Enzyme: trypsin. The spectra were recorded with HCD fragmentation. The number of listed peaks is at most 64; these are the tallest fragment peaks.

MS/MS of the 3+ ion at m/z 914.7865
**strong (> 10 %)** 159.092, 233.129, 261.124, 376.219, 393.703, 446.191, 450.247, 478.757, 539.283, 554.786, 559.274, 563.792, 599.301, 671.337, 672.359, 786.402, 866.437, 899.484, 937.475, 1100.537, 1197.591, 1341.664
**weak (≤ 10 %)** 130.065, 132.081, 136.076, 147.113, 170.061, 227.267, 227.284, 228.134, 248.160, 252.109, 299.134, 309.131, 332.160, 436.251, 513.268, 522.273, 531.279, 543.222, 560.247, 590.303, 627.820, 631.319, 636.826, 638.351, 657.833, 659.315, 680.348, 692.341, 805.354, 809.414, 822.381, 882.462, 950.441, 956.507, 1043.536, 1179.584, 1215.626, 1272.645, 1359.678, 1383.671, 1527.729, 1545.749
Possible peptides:
* NHGHIINIGSTAGSWPYAGGNVYGATK [very strong]
Mods: none; Formula: C122H180N36O37; Calculated monoisotopic mass: 2741.3310 Da; Precursor error: +2.4 ppm; Matched intensity: 88%; Bonds covered: 22 of 26; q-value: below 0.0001
Peak annotations:
147.113,y1+
248.160,y2+
376.219,y4+
539.283,y5+
638.351,y6+
809.414,y8+
866.437,y9+
937.475,y10+
1100.537,y11+
1197.591,y12+
599.301,y12++
1383.671,y13+
692.341,y13++
1527.729,y15+
252.109,b2+
309.131,b3+
446.191,b4+
559.274,b5+
672.359,b6+
786.402,b7+
393.703,b7++
899.484,b8+
450.247,b8++
956.507,b9+
478.757,b9++
1043.536,b10+
522.273,b10++
1215.626,b12+
1272.645,b13+
636.826,b13++
1359.678,b14+
680.348,b14++
1545.749,b15+
1179.584,y12-H2O+
882.462,b8-NH3+
513.268,b10-H2O++
563.792,b11-H2O++
627.820,b13-H2O++
1341.664,b14-H2O+
671.337,b14-H2O++
531.279,a5+
228.134,internal-IN
233.129,internal-PY-CO
261.124,internal-PY
332.160,internal-PYA
560.247,internal-PYAGGN
136.076,imm. Y
159.092,imm. W